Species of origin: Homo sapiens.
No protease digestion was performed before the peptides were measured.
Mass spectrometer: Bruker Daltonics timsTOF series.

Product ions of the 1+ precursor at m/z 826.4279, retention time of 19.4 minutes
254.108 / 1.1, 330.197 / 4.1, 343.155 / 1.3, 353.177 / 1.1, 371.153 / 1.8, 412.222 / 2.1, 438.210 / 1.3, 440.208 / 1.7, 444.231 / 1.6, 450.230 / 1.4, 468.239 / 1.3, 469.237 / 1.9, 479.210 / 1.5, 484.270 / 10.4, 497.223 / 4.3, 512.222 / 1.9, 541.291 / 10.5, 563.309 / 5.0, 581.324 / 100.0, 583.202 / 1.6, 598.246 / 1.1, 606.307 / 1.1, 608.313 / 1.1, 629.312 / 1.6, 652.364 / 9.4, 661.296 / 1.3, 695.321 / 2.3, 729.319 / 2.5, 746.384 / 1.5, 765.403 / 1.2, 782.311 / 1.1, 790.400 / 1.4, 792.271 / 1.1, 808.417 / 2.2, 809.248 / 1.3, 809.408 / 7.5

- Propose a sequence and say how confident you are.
  SSAPPGPTL
Assignment confidence: strong
Alternatives: SASPPGPTL (very weak)

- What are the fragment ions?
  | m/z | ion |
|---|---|
| 330.20 | y3 |
| 343.16 | b4 |
| 353.18 | internal SAPP |
| 440.21 | b5 |
| 450.23 | internal PPGPT |
| 469.24 | a6 |
| 479.21 | b6-18 |
| 484.27 | y5 |
| 497.22 | b6 |
| 563.31 | y6-18 |
| 581.32 | y6 |
| 652.36 | y7 |
| 695.32 | b8 |
| 808.42 | parent-18 |
| 809.41 | parent-17 |

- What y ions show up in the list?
  y3, y5, y6 and y7.

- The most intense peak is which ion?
  m/z 581.324 represents y6, namely the last 6 residues (PPGPTL), charge 1+.